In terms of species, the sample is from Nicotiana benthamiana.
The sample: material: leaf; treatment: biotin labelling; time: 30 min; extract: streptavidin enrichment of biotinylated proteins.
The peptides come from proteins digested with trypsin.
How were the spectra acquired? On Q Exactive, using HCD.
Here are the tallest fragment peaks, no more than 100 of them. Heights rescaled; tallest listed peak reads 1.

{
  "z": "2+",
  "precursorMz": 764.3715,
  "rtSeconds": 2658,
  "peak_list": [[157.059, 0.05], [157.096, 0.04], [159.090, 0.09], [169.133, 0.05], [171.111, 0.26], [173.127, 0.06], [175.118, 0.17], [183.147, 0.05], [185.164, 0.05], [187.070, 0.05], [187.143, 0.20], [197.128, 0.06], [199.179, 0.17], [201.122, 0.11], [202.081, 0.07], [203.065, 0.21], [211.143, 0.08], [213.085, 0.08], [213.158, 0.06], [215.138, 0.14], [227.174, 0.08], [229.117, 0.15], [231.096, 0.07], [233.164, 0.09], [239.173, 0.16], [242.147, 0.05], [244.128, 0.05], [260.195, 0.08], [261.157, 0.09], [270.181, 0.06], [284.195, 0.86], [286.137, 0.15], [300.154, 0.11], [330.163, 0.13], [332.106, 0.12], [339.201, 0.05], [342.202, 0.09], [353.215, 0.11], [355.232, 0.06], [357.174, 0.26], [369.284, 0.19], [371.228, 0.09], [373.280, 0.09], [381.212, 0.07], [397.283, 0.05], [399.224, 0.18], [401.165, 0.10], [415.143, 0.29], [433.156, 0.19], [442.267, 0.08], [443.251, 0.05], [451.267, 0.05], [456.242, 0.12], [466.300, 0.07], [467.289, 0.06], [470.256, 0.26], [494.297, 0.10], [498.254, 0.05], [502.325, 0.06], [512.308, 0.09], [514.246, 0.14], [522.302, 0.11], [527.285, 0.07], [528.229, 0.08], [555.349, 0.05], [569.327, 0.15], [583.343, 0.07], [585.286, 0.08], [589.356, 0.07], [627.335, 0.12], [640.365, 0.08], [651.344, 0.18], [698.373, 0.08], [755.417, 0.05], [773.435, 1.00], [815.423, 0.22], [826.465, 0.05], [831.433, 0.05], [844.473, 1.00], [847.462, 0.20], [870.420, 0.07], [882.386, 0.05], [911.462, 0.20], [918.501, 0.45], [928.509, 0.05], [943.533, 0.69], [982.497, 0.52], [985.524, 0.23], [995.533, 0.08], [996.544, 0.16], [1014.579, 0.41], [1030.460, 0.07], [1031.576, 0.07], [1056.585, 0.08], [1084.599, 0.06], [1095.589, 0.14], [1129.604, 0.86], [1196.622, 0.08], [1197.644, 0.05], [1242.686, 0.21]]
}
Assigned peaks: [(175.118, "y_1"), (451.267, "y_3"), (522.302, "y_4"), (651.344, "y_5"), (911.462, "y_7"), (982.497, "y_8"), (1095.589, "y_9"), (1196.622, "y_10"), (203.065, "b_2"), (332.106, "b_3"), (433.156, "b_4"), (847.462, "y_7-CH4SO"), (918.501, "y_8-CH4SO"), (415.143, "b_4-H2O"), (528.229, "b_5-H2O")]
Sequence: SDETIAM[Oxidation]IEAYLR (confidence 99%)
PTMs: oxidation on M7; Elemental formula: C65H106N16O24S; Mass error: -0.1 ppm; Bond coverage: 9 of 12; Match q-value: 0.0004; Order not fixed by the main ion series: S1-D2, M7-I8, Y11-L12